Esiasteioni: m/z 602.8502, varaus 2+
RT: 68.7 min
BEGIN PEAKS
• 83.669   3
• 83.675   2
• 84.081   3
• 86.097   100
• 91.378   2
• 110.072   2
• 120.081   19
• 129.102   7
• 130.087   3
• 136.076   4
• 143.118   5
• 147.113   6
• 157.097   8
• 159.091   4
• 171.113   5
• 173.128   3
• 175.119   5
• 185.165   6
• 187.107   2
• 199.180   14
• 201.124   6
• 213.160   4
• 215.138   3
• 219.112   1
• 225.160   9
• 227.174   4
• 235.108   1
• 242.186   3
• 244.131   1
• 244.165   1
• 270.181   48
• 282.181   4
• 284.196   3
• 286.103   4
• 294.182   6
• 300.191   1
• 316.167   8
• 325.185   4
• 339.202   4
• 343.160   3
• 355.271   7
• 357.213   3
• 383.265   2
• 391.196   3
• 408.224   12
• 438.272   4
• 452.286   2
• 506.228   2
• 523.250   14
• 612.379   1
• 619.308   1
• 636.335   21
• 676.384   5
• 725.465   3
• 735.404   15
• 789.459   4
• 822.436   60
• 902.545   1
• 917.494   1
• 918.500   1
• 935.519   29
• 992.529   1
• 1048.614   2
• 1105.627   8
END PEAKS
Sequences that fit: {"VGIISVLDNFK": "99%"}
PTMs: none
Chemical formula: C56H93N13O16
Intensity explained: 84%
Bond coverage: 10 of 10
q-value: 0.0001
Protein: Cytochrome P450 (PSYICH_LOCUS11679, A0A9P0D363)
Fragment ions: imm(K-NH3) 84.081 | imm(L/I) 86.097 | imm(F) 120.081 | a2+ 129.102 | y1-NH3+ 130.087 | internal GI-CO 143.118 | y1+ 147.113 | b2+ 157.097 | internal GI 171.113 | internal IS-CO 173.128 | internal VL-CO 185.165 | internal SV 187.107 | internal II-CO 199.180 | internal IS 201.124 | internal VL 213.160 | internal II 227.174 | a3+ 242.186 | b3+ 270.181 | internal ISV-H2O 282.181 | internal GII 284.196 | y2+ 294.182 | internal ISV 300.191 | internal LDN 343.160 | a4+ 355.271 | b4+ 383.265 | y3-NH3+ 391.196 | y3+ 408.224 | b5-H2O+ 452.286 | y4-NH3+ 506.228 | y4+ 523.250 | y5-NH3+ 619.308 | y5+ 636.335 | y6+ 735.404 | y7+ 822.436 | y8-NH3+ 918.500 | y8+ 935.519 | y10+ 1105.627

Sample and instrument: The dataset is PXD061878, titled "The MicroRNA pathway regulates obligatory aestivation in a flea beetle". This one is from Psylliodes chrysocephalus. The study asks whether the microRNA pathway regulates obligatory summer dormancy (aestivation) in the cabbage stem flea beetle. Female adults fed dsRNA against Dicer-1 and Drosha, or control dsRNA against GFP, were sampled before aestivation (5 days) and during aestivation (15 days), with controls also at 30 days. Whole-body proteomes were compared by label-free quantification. Conditions of this sample: material: whole body, adult females (pool of 4). The peptides result from digestion with trypsin. MS instrument: Q Exactive | fragmentation: HCD.